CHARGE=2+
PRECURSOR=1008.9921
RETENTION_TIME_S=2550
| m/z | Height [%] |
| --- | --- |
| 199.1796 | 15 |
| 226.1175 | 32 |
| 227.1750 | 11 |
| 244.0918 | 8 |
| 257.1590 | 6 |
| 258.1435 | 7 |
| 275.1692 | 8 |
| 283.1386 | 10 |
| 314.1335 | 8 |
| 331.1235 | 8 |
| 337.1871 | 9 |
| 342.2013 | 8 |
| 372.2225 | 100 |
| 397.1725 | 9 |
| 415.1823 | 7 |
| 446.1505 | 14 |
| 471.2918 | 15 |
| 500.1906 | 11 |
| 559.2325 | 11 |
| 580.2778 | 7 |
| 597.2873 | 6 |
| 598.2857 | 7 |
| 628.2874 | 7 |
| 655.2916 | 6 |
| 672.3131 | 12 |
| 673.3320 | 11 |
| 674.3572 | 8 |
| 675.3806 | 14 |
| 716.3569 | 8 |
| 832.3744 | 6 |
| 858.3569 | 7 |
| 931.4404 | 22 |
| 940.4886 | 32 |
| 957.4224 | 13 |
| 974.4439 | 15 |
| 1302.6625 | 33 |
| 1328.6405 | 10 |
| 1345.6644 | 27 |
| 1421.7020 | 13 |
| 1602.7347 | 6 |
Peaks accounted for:
275.17,y2 +QK
372.22,y3 +P
471.29,y4 +V
675.38,y6 +GF
1345.66,y12
673.33,y12++
227.18,b2 +IL
342.20,b3 +D
672.31,b6 +SNE
257.16,y2-H2O
258.14,y2-NH3
1328.64,y12-NH3
655.29,b6-NH3
199.18,a2
226.12,PQ internal
244.09,NE internal
331.12,SNE internal
446.15,DSNE internal
500.19,PC[Carbamidomethyl]GGQ internal
First choice: ILDSNEPC[Carbamidomethyl]GGQK[Carbamyl]GFVPQK
Match probability: 0.40

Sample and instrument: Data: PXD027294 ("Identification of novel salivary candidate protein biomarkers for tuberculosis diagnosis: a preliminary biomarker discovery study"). organism=Homo sapiens. Sample conditions: material: saliva. Digested with trypsin. Which instrument and fragmentation? Q Exactive and HCD.